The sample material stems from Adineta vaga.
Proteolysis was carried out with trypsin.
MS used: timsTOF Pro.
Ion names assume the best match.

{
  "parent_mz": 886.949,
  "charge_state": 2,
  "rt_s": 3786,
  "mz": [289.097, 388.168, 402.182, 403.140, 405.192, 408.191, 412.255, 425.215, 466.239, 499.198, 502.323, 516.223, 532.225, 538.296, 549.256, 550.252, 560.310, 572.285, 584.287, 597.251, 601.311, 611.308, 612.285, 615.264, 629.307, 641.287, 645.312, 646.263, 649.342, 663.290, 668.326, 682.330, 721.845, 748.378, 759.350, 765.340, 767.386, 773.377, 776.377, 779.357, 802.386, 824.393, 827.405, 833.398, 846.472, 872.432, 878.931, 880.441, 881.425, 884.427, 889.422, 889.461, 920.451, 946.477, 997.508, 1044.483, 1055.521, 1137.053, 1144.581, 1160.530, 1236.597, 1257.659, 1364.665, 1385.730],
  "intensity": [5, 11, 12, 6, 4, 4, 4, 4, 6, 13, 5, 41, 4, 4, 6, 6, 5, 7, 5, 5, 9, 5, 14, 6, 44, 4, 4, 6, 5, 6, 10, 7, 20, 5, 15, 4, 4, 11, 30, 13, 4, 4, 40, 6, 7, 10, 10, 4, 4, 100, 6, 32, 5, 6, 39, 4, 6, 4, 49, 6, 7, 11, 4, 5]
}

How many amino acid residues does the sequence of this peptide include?
14 residues.

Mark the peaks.
466.239 y3; 827.405 y6; 884.427 y7; 997.508 y8; 1257.659 y10; 1385.730 y11; 773.377 y12²⁺; 388.168 b3; 516.223 b4; 629.307 b5; 776.377 b6; 889.461 b7; 946.477 b8; 1144.581 b10; 499.198 b4-NH3; 612.285 b5-NH3; 759.350 b6-NH3; 872.432 b7-NH3; 601.311 a5; 748.378 a6; 289.097 internal C[+57.0215]Q; 402.182 internal C[+57.0215]QI; 403.140 internal NC[+57.0215]Q

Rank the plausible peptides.
LNC[+57.0215]QIFLGPTYYQR
Reliability: 99%

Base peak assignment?
m/z 884.427, ion y7, the last 7 residues (GPTYYQR), charge 1+.

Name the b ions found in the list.
b3, b4, b5, b6, b7, b8 and b10.

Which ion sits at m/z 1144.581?
The peak at m/z 1144.581 belongs to b10, i.e. the first 10 residues (LNCQIFLGPT), charge 1+.

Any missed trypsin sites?
No, none.